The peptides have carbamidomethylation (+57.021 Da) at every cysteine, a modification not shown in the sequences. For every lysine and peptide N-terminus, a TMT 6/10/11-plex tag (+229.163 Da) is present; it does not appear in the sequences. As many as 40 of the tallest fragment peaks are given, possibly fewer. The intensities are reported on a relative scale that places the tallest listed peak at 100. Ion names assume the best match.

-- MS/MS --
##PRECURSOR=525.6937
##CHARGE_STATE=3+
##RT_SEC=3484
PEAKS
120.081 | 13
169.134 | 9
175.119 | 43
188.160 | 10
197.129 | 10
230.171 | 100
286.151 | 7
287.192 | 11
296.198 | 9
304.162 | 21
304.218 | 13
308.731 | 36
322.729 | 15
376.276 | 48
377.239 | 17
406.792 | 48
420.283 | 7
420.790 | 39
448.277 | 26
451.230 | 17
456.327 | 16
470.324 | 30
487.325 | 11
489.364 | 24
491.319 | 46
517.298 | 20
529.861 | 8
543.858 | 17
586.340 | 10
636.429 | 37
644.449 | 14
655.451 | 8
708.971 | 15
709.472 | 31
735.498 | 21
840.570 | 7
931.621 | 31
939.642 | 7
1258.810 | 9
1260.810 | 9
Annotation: 376.276 is y1; 489.364 is y2; 636.429 is y3; 735.498 is y4; 931.621 is y6; 287.192 is b1; 644.449 is b2; 322.729 is b2²⁺; 840.570 is b4; 420.790 is b4²⁺; 939.642 is b5; 470.324 is b5²⁺; 543.858 is b6²⁺; 296.198 is PVV internal; 120.081 is imm. F; 230.171 is whole tag
Proposed peptide: GKPVVFLK (very strong)
Modifications: only the fixed ones
Theoretical neutral mass: 1574.0528 Da
Share of listed intensity explained: 49%
Bonds covered: 6 of 7
Species: Mus musculus
Order not fixed by the main ion series: P3-V4

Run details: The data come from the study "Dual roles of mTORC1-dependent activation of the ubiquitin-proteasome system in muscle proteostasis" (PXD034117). Sample source (organism): Mus musculus. Experimental condition: material: skeletal muscle. The digesting enzyme was trypsin. The mass spectrometer was Q Exactive HF.